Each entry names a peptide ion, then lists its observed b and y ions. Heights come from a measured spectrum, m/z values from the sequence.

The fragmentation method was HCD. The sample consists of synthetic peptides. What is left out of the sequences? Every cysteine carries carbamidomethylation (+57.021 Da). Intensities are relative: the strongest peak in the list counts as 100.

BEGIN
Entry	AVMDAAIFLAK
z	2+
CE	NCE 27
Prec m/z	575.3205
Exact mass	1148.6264
peak,m/z,height [%],Ion
1,979.528,100,y(9)
2,848.488,60,y(8)
3,171.113,50,b(2)
4,733.461,31,y(7)
5,662.424,22,y(6)
6,490.268,20,y(9)++
7,478.302,15,y(4)
8,591.386,13,y(5)
9,218.150,6,y(2)
10,331.234,5,y(3)
11,417.180,4,b(4)
12,302.153,3,b(3)
13,147.113,3,y(1)
14,559.254,3,b(6)
15,488.217,3,b(5)
16,539.802,1,y(10)++
17,1078.597,1,y(10)
18,672.339,1,b(7)
19,819.407,1,b(8)
20,932.491,1,b(9)
21,367.234,1,y(7)++
END

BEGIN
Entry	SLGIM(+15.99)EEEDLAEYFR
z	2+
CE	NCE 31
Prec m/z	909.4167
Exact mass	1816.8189
peak,m/z,height [%],Ion
1,258.145,100,b(3)
2,1300.569,72,y(10)
3,1042.484,66,y(8)
4,1171.527,61,y(9)
5,685.330,58,y(5)
6,913.441,54,y(7)
7,485.251,50,y(3)
8,798.414,50,y(6)
9,614.293,42,y(4)
10,1447.605,40,y(11)
11,201.123,34,b(2)
12,322.187,25,y(2)
13,175.119,20,y(1)
14,371.229,16,b(4)
15,724.306,13,y(11)++
16,518.264,6,b(5)
17,1617.710,5,y(13)
18,780.848,4,y(12)++
19,647.307,4,b(6)
20,1020.419,2,b(9)
21,776.349,1,b(7)
END

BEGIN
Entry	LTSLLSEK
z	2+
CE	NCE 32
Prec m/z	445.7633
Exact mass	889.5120
peak,m/z,height [%],Ion
1,676.388,100,y(6)
2,147.113,91,y(1)
3,215.139,56,b(2)
4,777.435,50,y(7)
5,476.271,44,y(4)
6,363.187,31,y(3)
7,276.155,13,y(2)
8,589.356,12,y(5)
END

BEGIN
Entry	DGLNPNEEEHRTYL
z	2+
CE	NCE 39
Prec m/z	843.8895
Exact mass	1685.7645
peak,m/z,height [%],Ion
1,689.373,100,y(5)
2,1287.596,75,y(10)
3,947.458,50,y(7)
4,286.140,45,b(3)
5,818.416,40,y(6)
6,552.314,38,y(4)
7,1190.544,38,y(9)
8,1076.501,36,y(8)
9,173.056,20,b(2)
10,644.302,18,y(10)++
11,497.235,9,b(5)
12,595.775,9,y(9)++
13,400.183,7,b(4)
14,295.165,6,y(2)
15,1401.639,5,y(11)
16,538.754,5,y(8)++
17,132.102,4,y(1)
END

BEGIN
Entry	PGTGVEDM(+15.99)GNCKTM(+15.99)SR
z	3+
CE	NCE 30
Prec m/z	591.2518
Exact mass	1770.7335
peak,m/z,height [%],Ion
1,837.848,100,y(15)++
2,758.813,53,y(13)++
3,155.081,45,b(2)
4,809.337,33,y(14)++
5,558.733,32,y(9)++
6,680.768,22,y(11)++
7,256.129,20,b(3)
8,656.289,19,b(7)
9,616.247,19,y(10)++
10,730.302,18,y(12)++
11,510.234,17,y(4)
12,313.151,17,b(4)
13,412.219,14,b(5)
14,485.216,8,y(8)++
END

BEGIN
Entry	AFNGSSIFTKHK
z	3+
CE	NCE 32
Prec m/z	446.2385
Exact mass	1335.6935
peak,m/z,height [%],Ion
1,147.113,100,y(1)
2,660.383,77,y(5)
3,284.172,69,y(2)
4,219.113,48,b(2)
5,559.801,47,y(10)++
6,502.780,33,y(9)++
7,513.314,28,y(4)
8,633.336,28,y(11)++
9,860.499,27,y(7)
10,773.467,21,y(6)
11,474.269,21,y(8)++
12,412.267,11,y(3)
13,1004.552,10,y(9)
14,430.753,8,y(7)++
15,947.531,7,y(8)
16,330.695,6,y(5)++
END

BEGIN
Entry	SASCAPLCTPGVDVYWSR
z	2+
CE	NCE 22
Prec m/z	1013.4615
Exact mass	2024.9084
peak,m/z,height [%],Ion
1,1549.747,100,y(13)
2,775.377,74,y(13)++
3,1078.532,73,y(9)
4,1179.579,34,y(10)
5,477.176,29,b(5)
6,948.391,27,b(9)
7,1339.610,25,y(11)
8,810.896,22,y(14)++
9,934.427,17,y(16)++
10,847.344,16,b(8)
11,825.389,16,y(6)
12,611.294,14,y(4)
13,448.230,13,y(3)
14,687.313,12,b(7)
15,890.911,11,y(15)++
16,1620.784,10,y(14)
17,262.151,9,y(2)
18,1201.534,9,b(12)
19,710.362,7,y(5)
20,1415.629,7,b(14)
21,1578.693,5,b(15)
22,1452.694,5,y(12)
23,981.479,4,y(8)
24,406.139,4,b(4)
25,175.119,4,y(1)
26,1764.772,3,b(16)
27,574.229,2,b(6)
28,1316.561,2,b(13)
29,924.457,1,y(7)
30,246.108,1,b(3)
31,969.945,1,y(17)++
END

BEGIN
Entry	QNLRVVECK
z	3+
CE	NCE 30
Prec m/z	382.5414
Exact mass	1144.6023
peak,m/z,height [%],Ion
1,307.143,100,y(2)
2,395.716,48,y(6)++
3,147.113,40,y(1)
4,452.258,38,y(7)++
5,436.186,34,y(3)
6,509.279,30,y(8)++
7,535.254,29,y(4)
8,500.256,17,b(8)++
9,634.323,12,y(5)
10,420.240,3,b(7)++
11,790.424,2,y(6)
12,839.473,2,b(7)
END

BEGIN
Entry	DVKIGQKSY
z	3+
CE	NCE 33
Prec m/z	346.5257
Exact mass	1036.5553
peak,m/z,height [%],Ion
1,182.081,100,y(1)
2,397.208,77,y(3)
3,582.288,52,y(5)
4,412.237,46,y(7)++
5,269.113,41,y(2)
6,695.372,23,y(6)
7,263.137,14,y(4)++
8,215.103,13,b(2)
9,525.267,8,y(4)
10,199.108,8,y(3)++
11,456.282,7,b(4)
12,343.198,4,b(3)
END

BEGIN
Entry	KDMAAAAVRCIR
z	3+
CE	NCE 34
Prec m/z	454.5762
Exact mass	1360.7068
peak,m/z,height [%],Ion
1,617.313,100,y(11)++
2,559.800,58,y(10)++
3,175.119,23,y(1)
4,494.279,22,y(9)++
5,458.761,9,y(8)++
6,423.242,4,y(7)++
7,288.203,4,y(2)
8,448.234,3,y(3)
9,244.129,2,b(2)
10,387.724,1,y(6)++
11,916.515,1,y(8)
12,517.244,1,b(5)
13,375.170,1,b(3)
14,352.205,1,y(5)++
15,446.207,1,b(4)
END

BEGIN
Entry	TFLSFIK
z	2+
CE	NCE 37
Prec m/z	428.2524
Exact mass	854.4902
peak,m/z,height [%],Ion
1,260.197,100,y(2)
2,147.113,95,y(1)
3,607.381,92,y(5)
4,494.297,86,y(4)
5,249.123,45,b(2)
6,407.265,41,y(3)
7,754.450,11,y(6)
8,362.207,1,b(3)
END